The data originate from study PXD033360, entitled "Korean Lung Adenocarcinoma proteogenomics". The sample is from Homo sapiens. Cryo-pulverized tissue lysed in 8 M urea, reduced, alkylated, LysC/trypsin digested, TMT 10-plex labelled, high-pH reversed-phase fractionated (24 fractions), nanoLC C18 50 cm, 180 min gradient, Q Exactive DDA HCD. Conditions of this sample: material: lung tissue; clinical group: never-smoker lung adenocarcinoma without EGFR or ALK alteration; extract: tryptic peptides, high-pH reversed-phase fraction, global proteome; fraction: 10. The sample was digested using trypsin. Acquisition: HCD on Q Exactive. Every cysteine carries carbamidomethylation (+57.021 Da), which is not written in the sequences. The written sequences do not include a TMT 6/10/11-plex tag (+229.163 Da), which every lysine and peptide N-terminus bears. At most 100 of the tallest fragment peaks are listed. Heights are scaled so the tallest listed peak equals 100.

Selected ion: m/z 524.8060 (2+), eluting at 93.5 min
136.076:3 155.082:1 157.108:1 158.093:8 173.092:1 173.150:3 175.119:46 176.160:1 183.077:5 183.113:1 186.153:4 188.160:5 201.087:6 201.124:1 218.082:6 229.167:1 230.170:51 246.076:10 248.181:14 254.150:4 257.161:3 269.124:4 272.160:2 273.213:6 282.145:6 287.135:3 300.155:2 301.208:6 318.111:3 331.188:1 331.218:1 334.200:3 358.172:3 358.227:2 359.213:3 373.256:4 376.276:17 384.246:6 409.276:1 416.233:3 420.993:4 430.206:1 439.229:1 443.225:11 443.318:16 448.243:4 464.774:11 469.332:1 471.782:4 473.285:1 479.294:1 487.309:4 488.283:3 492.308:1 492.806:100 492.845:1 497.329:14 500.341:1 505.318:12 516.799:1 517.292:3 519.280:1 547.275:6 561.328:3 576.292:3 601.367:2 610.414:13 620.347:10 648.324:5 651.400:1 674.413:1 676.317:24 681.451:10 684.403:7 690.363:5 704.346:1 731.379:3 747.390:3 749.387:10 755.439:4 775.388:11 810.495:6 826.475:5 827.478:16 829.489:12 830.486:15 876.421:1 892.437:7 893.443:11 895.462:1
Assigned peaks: y1 +R 175.12, y4 +IAE 488.28, y5 +I 601.37, b1 +A 301.21, b2 +M[Oxidation] 448.24, b3 +I 561.33, b4 +I 674.41, y1-18 157.11, y1-17 158.09, y2-17 287.14, y3-17 358.17, y6-64 684.40, y6-17 731.38, b2-64 384.25, b3-64 497.33, b4-64 610.41, b5-64 681.45, b6-64 810.50, a1 273.21, prec-64^2 492.81, whole tag 230.17
Peptide: AM[Oxidation]IIAER (90%)
Modifications: oxidation on M2
Formula: C42[13C]4H82N11[15N]O13S
Share of listed intensity explained: 46%
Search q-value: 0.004
Neutral mass: 1047.597 Da
Residues whose order the peaks leave open: A5-E6